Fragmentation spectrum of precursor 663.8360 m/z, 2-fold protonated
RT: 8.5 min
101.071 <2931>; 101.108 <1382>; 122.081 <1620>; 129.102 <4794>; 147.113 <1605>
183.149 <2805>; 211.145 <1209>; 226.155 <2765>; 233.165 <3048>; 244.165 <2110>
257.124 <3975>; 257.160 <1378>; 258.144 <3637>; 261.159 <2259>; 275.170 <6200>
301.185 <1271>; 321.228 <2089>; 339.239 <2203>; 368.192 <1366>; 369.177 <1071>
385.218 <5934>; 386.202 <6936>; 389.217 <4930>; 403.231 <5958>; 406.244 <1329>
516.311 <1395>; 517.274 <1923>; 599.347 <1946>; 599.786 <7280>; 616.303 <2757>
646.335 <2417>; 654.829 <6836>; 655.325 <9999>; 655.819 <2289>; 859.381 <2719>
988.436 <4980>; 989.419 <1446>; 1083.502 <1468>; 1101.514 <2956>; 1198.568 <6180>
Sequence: KPIENEGGNSGPK (confidence 0.99)
Modifications: none | Chemical formula: C55H91N17O21 | Share of listed intensity explained: 51%
Labelled peaks: parent-NH3^2+ (655.325); y12^2+ (599.786); parent-H2O^2+ (654.829); y12 (1198.568); y10 (988.436); y1-H2O (129.102); y11 (1101.514); internal PI-CO (183.149); b2 (226.155); y7 (616.303); y9 (859.381); b3 (339.239); y2 (244.165); b3-H2O (321.228); y1 (147.113); b11 (1083.502); a1 (101.108); y3 (301.185); internal PI (211.145)

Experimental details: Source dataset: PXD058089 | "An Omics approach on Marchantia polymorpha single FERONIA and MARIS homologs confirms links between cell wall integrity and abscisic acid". The sample analysed here came from Marchantia polymorpha. Sample details: run type: fraction series; material: thallus with rhizoids; pooled conditions: Tak-1, Tak-2, Mpfer-1, Mpmri-1; extract: strong cation exchange fractionation; fraction: SCX fraction 6. Cleavage enzyme: trypsin. Note that the data were acquired on Q Exactive Plus with HCD fragmentation.